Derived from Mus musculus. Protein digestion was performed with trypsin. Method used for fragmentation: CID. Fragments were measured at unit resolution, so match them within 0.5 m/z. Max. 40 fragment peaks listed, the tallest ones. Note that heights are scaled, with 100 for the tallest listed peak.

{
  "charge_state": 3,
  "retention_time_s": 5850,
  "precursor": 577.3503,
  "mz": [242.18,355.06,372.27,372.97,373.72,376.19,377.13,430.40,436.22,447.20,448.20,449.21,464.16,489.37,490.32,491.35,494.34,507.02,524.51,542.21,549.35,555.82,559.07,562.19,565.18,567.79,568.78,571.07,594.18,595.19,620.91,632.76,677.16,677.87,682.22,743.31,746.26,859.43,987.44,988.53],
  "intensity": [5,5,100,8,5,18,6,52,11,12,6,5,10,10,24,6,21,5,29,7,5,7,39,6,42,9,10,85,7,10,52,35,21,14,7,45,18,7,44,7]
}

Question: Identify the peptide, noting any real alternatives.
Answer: (+229.16)-QFGALLQPGVNK(+229.16)
Confidence: 99%

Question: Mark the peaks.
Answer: 372.27: y5^2+ | 376.19: y1 | 377.13: y1 isotope | 430.40: b6^2+ | 436.22: y6^2+ | 490.32: y2 | 491.35: y2 isotope | 494.34: b7^2+ | 549.35: y8^2+ | 562.19: b3 | 571.07: b9^2+ | 620.91: b10^2+ | 677.87: b11^2+ | 743.31: y5 | 746.26: b5 | 859.43: b6 | 987.44: b7 | 988.53: b7 isotope

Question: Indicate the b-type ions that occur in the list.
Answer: b3, b5, b6, b7, b9, b10 and b11.